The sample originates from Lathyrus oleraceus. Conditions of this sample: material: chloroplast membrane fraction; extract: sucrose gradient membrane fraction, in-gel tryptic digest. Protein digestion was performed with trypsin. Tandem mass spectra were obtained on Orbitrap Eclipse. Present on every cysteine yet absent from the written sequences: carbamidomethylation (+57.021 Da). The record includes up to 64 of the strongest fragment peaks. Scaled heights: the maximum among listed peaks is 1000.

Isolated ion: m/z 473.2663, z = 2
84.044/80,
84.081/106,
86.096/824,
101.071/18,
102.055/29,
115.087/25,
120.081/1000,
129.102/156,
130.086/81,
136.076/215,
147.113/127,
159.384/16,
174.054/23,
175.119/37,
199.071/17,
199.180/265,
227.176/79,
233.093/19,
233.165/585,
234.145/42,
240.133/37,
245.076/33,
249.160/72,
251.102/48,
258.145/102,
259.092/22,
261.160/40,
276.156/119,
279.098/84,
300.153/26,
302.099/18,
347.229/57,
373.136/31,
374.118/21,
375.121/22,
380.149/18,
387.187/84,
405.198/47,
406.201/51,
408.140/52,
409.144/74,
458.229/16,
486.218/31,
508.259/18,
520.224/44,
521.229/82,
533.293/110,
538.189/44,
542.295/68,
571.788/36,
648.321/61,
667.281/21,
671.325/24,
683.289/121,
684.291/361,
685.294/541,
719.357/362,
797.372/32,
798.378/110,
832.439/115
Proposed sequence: ILADGELSK
Match confidence: very high
Mods: none
Molecular formula: C41H72N10O15
Mass error: +0.2 ppm
Share of listed intensity explained: 39%
Bond coverage: 7 of 8
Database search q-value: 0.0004
Protein match: Large ribosomal subunit protein uL15c (RPL15, P31165)
Position in protein: 186-194
Taxon: Pisum sativum
Stretches of unproven order: G5-E6
Ions assigned: 86.096: immonium L/I, 719.357: y7, 199.180: a2, 129.102: y1-H2O, 147.113: y1, 832.439: y8, 533.293: y5, 84.081: immonium K-NH3, 258.145: y5-H2O++, 387.187: int GELS, 130.086: y1-NH3, 84.044: immonium E-H2O, 227.176: b2, 648.321: y6, 347.229: y3, 234.145: y2, 373.136: int ADGE, 102.055: immonium E, 300.153: int LAD, 302.099: int DGE